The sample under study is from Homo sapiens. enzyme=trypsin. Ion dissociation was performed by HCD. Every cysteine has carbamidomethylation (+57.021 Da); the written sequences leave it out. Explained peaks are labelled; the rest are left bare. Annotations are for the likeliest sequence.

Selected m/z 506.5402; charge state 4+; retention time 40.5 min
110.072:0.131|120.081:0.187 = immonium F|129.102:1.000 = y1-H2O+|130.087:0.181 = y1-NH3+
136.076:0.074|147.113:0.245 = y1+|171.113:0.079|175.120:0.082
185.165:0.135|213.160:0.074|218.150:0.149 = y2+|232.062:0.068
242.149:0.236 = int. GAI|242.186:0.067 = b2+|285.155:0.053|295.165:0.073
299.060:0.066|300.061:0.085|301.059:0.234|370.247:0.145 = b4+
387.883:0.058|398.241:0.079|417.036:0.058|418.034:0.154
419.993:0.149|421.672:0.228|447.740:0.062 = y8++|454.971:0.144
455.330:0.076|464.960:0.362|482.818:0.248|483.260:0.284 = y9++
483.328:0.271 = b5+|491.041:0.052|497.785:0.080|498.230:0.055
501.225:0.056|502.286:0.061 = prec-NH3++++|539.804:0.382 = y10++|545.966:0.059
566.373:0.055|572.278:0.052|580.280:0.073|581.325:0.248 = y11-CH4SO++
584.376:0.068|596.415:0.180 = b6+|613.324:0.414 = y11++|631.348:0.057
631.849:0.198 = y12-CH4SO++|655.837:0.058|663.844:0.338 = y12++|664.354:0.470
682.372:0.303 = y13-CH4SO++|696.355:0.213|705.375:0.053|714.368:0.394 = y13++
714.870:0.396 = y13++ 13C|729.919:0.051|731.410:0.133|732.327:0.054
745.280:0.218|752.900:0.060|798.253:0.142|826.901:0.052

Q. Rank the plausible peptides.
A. LKGAILTTM[Oxidation]LATRNFSAAK - very high

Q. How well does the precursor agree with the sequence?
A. The expected m/z is 506.5397, making the error +1.0 ppm.

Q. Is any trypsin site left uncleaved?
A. 2 missed, following K2 and R13.